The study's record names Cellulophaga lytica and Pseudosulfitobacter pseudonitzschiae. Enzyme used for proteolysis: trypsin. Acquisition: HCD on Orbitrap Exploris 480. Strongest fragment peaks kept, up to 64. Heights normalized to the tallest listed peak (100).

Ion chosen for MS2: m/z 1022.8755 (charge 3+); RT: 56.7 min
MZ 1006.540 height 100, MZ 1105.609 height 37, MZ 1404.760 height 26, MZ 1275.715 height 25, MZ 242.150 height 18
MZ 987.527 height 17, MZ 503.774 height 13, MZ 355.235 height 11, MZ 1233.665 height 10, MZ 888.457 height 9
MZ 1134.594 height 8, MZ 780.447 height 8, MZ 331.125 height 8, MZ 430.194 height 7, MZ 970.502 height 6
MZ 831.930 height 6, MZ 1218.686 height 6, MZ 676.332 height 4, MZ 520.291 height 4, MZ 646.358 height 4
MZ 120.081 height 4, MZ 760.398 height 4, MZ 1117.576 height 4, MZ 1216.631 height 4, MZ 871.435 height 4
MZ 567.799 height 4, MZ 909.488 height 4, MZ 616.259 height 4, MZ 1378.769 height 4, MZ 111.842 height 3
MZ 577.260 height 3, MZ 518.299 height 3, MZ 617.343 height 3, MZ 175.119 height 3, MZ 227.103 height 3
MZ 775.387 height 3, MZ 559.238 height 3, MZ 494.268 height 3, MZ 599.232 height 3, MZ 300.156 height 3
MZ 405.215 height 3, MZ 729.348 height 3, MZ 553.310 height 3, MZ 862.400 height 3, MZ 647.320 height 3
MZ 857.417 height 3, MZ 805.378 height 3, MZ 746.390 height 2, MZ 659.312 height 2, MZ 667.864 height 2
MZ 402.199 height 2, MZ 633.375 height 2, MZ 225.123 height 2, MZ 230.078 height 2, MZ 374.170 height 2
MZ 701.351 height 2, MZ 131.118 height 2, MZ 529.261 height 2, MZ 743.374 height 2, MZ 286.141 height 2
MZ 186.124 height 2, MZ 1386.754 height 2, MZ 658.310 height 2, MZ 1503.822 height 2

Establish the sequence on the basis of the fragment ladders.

A neutral mass of 3065.605 Da follows from the precursor at m/z 1022.8755 with charge 3+.

From the C-terminus, the y series, with water plus one proton (19.018) as its origin:
y1 175.119: +156.101 = R
y? 520.291: +345.172 = a gap of unknown composition
y? 633.375: +113.084 = L/I
y? 780.447: +147.072 = F
y? 909.488: +129.041 = E
y? 1006.540: +97.052 = P
y? 1105.609: +99.069 = V
y? 1218.686: +113.077 = L/I
y? 1275.715: +57.029 = G
y? 1404.760: +129.045 = E
y? 1503.822: +99.062 = V
Remaining mass between the last y ion and MH+: 1562.79 = a gap of unknown composition

b series | from N-terminus | start H+ (1.007):
b2 242.150: +241.143 = a gap that fits L/I + Q (order open)
b3 355.235: +113.085 = L/I
b4 518.299: +163.064 = Y
b5 646.358: +128.059 = Q
b6 760.398: +114.040 = N
b7 888.457: +128.059 = Q
b8 987.527: +99.070 = V
b9 1134.594: +147.067 = F
b10 1233.665: +99.071 = V

Joining the ladders at b 1233.665 and y 1503.822: 330.13 = a gap of unknown composition

That gives [241.143]LYQNQVFV[330.13]VEGLVPEFL[345.172]R; these steps do not settle the rest. L = Leu or Ile.

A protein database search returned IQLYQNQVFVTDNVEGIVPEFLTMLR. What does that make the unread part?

IQ weighs 241.143, for the gap of 241.143.
TDN weighs 330.118, for the gap of 330.13.
TML weighs 345.172, for the gap of 345.172.
The whole peptide comes to 3065.590 Da, against 3065.605 measured.

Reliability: 99%
Fragment ions: {"175.119": "y1", "520.291": "y4", "633.375": "y5", "780.447": "y6", "909.488": "y7", "1006.540": "y8", "503.774": "y8^2", "1105.609": "y9", "553.310": "y9^2", "1218.686": "y10", "1275.715": "y11", "1404.760": "y12", "1503.822": "y13", "242.150": "b2", "355.235": "b3", "518.299": "b4", "646.358": "b5", "760.398": "b6", "888.457": "b7", "987.527": "b8", "1134.594": "b9", "1233.665": "b10", "1386.754": "y12-H2O", "225.123": "b2-NH3", "743.374": "b6-NH3", "871.435": "b7-NH3", "970.502": "b8-NH3", "1117.576": "b9-NH3", "1216.631": "b10-NH3", "227.103": "internal PE", "230.078": "internal DN", "286.141": "internal VEG", "300.156": "internal EGI", "331.125": "internal TDN", "374.170": "internal PEF", "405.215": "internal QLY", "430.194": "internal VTDN", "120.081": "imm. F"}